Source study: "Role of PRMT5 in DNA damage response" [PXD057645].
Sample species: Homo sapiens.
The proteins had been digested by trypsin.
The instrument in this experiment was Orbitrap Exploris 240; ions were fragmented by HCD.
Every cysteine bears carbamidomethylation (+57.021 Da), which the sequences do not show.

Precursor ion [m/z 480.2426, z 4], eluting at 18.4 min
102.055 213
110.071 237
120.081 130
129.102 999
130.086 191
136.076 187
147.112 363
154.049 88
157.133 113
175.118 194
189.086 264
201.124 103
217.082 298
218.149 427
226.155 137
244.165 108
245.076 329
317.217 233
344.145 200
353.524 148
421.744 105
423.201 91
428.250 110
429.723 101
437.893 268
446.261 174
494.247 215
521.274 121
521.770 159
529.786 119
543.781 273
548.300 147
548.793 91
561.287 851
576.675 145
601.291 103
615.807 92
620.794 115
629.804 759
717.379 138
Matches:
  SEGKRKGDEVDGVDEVAK (confidence 99%)
Chemical formula: C78H132N24O32
Bond coverage: 11 of 17
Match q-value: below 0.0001
Source protein: Poly [ADP-ribose] polymerase 1 (PARP1, P09874)
Position in protein: 204-221
Species: Homo sapiens
Measured neutral mass: 1916.941 Da
What each peak is:
- 102.055: Imm-E
- 129.102: y(1)-H2O
- 130.086: y(1)-NH3
- 147.112: y(1)
- 189.086: a(2)
- 201.124: y(2)-NH3
- 217.082: b(2)
- 218.149: y(2)
- 245.076: int DE
- 317.217: y(3)
- 344.145: int DEV
- 428.250: y(4)-H2O
- 429.723: b(8)^2+
- 446.261: y(4)
- 494.247: b(9)^2+
- 543.781: b(10)^2+
- 561.287: y(5)
- 601.291: b(11)^2+
- 620.794: b(12)-H2O^2+
- 629.804: b(12)^2+
- 717.379: y(7)